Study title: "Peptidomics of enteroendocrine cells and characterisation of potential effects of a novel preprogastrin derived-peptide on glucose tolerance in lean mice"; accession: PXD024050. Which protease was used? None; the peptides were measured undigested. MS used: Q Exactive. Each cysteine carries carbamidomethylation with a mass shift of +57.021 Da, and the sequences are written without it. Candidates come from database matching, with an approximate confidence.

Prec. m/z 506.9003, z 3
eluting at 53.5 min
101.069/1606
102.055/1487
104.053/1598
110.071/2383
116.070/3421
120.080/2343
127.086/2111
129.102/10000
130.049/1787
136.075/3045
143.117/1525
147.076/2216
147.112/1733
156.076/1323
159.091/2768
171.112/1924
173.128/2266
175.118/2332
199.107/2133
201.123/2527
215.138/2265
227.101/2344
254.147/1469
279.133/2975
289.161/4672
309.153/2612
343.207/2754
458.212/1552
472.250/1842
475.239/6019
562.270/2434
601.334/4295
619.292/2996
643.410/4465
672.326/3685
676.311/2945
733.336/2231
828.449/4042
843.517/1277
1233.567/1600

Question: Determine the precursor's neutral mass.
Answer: 1517.679 Da, from (m/z − 1.00728) × 3.

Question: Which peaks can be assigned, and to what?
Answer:
  175.118 y1 +R
  289.161 y3 +GG
  475.239 y4 +W
  562.270 y5 +S
  619.292 y6 +G
  676.311 y7 +G
  733.336 y8 +G
  1233.567 y15
  458.212 y4-NH3
  127.086 a2
  104.053 immonium M
  159.091 immonium W

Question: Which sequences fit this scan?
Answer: GPMKSGGGGGGGGSWGGR
Reliability: confident, 99%

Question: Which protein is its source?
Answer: Heterogeneous nuclear ribonucleoprotein A0 (Hnrnpa0, Q9CX86), residues 269 to 286.